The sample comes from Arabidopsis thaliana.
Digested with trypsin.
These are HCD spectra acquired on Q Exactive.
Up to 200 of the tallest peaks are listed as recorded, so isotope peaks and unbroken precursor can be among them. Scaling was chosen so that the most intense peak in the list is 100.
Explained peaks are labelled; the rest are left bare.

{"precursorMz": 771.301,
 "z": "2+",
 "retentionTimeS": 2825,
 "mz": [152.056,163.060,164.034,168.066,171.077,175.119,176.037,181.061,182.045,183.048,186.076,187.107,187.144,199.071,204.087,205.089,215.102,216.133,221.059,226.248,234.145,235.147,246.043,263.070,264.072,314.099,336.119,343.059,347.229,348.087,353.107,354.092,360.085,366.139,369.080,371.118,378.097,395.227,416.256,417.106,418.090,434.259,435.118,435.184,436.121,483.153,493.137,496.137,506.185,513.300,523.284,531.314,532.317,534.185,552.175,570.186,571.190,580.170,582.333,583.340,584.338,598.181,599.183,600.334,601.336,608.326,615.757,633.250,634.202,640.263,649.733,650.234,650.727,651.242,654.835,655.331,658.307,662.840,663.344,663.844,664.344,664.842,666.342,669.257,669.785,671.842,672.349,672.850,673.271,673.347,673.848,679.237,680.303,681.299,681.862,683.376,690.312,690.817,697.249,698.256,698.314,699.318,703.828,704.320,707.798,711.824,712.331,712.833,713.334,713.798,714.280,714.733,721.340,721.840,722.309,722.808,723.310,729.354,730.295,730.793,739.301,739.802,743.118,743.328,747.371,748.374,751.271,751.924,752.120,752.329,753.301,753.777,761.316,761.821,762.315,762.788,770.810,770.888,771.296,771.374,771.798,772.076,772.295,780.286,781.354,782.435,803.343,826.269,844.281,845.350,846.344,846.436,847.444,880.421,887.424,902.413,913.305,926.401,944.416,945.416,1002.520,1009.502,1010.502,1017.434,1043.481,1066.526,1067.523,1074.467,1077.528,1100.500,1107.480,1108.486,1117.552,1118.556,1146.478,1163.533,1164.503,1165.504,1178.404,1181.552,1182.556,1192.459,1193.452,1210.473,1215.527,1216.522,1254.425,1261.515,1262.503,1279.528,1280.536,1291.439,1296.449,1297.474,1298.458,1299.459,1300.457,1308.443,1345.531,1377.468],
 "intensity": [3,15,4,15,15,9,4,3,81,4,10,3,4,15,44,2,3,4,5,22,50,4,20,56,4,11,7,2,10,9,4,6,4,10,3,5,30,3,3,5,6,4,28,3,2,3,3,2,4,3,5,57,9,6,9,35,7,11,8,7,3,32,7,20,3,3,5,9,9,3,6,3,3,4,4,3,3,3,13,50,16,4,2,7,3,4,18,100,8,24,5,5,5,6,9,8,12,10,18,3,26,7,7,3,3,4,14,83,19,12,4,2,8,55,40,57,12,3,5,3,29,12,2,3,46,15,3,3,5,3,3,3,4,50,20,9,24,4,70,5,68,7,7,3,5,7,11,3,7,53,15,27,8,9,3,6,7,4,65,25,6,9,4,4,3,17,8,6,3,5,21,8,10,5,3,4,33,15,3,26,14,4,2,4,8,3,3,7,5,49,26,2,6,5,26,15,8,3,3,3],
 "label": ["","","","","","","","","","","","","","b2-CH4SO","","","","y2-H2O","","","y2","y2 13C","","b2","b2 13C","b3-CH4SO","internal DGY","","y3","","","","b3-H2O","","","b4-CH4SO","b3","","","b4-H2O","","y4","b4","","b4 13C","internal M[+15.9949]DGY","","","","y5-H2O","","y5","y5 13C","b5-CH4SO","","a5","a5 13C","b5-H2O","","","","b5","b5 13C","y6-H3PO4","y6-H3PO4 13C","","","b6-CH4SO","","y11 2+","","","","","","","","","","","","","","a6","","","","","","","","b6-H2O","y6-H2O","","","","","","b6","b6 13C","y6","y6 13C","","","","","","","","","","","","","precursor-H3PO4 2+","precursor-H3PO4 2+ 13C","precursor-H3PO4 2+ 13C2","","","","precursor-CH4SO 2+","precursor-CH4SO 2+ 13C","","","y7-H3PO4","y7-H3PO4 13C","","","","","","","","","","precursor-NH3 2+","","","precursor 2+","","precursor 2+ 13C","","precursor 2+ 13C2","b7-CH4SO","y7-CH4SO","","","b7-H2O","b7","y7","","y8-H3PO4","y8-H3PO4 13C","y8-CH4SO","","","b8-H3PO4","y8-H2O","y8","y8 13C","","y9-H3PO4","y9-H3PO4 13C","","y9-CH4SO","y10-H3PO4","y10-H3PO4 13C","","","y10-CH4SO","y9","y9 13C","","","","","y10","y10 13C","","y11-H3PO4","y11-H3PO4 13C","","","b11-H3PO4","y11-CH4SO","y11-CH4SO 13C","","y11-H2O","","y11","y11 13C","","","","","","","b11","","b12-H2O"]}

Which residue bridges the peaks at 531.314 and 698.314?
Between the peaks lies a gap of 167.000, matching serine (S) with phosphorylation, for which the residue mass is 166.998.

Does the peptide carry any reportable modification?
Yes. Modification(s): oxidation on M2, oxidation on M7 and phosphorylation on S8.

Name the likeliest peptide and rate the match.
  DM[+15.9949]DGYVM[+15.9949]S[+79.9663]PSLSK (prob. 0.99)

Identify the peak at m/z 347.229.
m/z 347.229 is y3: the last 3 residues (LSK), charge 1+.